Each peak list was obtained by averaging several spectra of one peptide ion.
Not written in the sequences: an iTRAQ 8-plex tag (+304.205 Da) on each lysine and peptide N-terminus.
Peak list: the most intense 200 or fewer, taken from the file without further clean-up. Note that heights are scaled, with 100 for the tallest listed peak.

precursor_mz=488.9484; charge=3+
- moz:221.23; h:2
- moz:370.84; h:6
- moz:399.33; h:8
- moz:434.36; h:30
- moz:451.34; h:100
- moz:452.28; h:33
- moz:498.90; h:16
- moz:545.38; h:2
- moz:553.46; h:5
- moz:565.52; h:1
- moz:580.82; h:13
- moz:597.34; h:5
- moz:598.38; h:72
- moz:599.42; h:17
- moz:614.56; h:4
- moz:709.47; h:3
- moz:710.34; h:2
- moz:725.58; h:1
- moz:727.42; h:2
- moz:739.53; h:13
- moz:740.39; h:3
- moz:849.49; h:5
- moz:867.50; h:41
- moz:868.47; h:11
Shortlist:
1. FTDAQFK: 0.99
Theoretical neutral mass: 1463.8234 Da
Bonds covered: 5 of 6
Protein match: Glutathione S-transferase U20 (GSTU20, Q8L7C9)
Protein's organism: Arabidopsis thaliana
Order taken from the database: F1-T2
Assigned peaks:
mz,ion
399.33,y4++
434.36,b5++ or y1-NH3
451.34,y1
498.90,b6-H2O++ or y6-NH3++
553.46,b2
598.38,y2
599.42,y2 isotope
709.47,y3-NH3
710.34,y3-NH3 isotope
739.53,b4
740.39,b4 isotope
849.49,b5-H2O
867.50,b5
868.47,b5 isotope

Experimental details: The sample comes from Arabidopsis thaliana. The technique used to fragment the peptides was CID. Fragment tolerance: 0.5 m/z.